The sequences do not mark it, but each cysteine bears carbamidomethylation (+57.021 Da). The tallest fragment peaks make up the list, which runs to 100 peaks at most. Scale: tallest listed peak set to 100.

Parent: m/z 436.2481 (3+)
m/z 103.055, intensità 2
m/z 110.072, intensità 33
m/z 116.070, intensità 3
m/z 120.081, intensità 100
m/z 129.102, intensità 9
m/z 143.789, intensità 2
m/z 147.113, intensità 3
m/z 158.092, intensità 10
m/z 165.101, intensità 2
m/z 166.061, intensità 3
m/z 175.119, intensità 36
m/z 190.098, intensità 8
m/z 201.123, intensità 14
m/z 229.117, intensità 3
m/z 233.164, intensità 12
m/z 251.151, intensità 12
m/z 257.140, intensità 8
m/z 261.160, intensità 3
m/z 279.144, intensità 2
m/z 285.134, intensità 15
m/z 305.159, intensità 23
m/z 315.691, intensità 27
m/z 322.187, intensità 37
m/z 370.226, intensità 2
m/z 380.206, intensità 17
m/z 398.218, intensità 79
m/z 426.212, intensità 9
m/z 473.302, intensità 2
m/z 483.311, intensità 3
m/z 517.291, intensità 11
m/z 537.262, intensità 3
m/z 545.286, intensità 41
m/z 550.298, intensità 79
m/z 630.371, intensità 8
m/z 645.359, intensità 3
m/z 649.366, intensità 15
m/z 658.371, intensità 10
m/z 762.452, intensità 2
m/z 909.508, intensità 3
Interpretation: FIHFIVDIFR
Confidence in the match: high
PTMs: none; Precursor mass error: -0.7 ppm; Share of listed intensity explained: 87%; Precursor neutral mass: 1305.722 Da
Peak identities: immonium H at 110.072, immonium F at 120.081, y1-NH3 at 158.092, y1 at 175.119, internal DI-CO at 201.123, internal DI at 229.117, a2 at 233.164, internal IH at 251.151, internal HF-CO at 257.140, b2 at 261.160, internal HF at 285.134, y2-NH3 at 305.159, y2 at 322.187, a3 at 370.226, b3-H2O at 380.206, b3 at 398.218, a4 at 517.291, b4 at 545.286, y4 at 550.298, a5 at 630.371, y5 at 649.366, b5 at 658.371, y6 at 762.452

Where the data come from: The proteins were cleaved with trypsin. The mass spectrometer used for acquisition was Q Exactive.